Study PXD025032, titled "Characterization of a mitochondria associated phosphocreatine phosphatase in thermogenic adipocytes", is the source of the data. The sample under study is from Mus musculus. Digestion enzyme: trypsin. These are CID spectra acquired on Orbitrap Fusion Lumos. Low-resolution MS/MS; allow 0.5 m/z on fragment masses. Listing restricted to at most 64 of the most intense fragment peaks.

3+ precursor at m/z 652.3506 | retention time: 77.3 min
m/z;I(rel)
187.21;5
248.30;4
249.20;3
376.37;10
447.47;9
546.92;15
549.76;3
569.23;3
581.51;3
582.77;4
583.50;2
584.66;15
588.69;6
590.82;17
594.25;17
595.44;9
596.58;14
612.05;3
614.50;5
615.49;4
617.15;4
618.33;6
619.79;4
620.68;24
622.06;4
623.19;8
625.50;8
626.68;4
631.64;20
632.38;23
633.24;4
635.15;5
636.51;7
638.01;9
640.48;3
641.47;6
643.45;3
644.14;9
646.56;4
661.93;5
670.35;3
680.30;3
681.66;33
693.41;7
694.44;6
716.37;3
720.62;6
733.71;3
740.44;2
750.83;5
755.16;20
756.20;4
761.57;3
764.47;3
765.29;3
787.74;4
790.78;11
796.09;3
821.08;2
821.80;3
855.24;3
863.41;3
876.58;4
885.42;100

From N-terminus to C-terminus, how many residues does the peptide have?
It has 14 residues.

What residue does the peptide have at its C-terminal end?
Lysine, written K.

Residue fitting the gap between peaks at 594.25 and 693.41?
The spacing comes out at 99.16. That corresponds to valine (V), residue mass 99.07.

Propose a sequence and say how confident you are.
(tmt)-HETHGGEDVAVFAK(tmt) [near certain, 99%]

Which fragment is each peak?
376.37  y_1
447.47  y_2
594.25  y_3
693.41  y_4
764.47  y_5
546.92  b_8++
596.58  b_9++
631.64  b_10++
681.66  b_11++
755.16  b_12++
790.78  b_13++
716.37  b_4-H2O
595.44  y_3 isotope